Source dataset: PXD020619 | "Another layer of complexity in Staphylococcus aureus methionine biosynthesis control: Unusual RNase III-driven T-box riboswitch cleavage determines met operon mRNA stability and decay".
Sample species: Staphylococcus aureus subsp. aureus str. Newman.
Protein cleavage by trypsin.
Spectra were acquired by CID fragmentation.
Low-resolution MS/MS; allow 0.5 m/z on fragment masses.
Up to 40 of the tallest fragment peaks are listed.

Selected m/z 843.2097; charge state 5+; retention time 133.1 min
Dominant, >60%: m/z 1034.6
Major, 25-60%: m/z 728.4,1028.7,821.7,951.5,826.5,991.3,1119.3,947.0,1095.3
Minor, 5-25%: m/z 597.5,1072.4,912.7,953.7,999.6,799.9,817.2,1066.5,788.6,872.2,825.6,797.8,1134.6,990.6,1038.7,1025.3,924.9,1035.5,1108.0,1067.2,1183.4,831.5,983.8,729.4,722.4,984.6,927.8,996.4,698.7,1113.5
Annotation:
597.5: y5
728.4: y6 +M
912.7: y8 +AL
999.6: y9 +S
983.8: b17 2+
1034.6: b27 3+
1038.7: b18-H2O 2+
729.4: y6 isotope
Candidate: QMQGEEIAEEDLQK[Label:13C(6)15N(2)]AQEQAQAIEK[Label:13C(6)15N(2)]DENISALMNAEQK[Label:13C(6)15N(2)]
Certainty: probable
Next best: none close
Modified residues: a heavy SILAC label on K14, a heavy SILAC label on K24 and a heavy SILAC label on K37
Theoretical neutral mass: 4211.0060 Da
Precursor error: +1.4 ppm
From protein: UPF0342 protein NWMN_1737 (NWMN_1737, A6QI27)
Protein positions: 56-92
Species: Staphylococcus aureus
Observed mass: 4211.012 Da
Order not shown by the fragments: Q1-E17, Q18-N27, A30-L31, N33-K37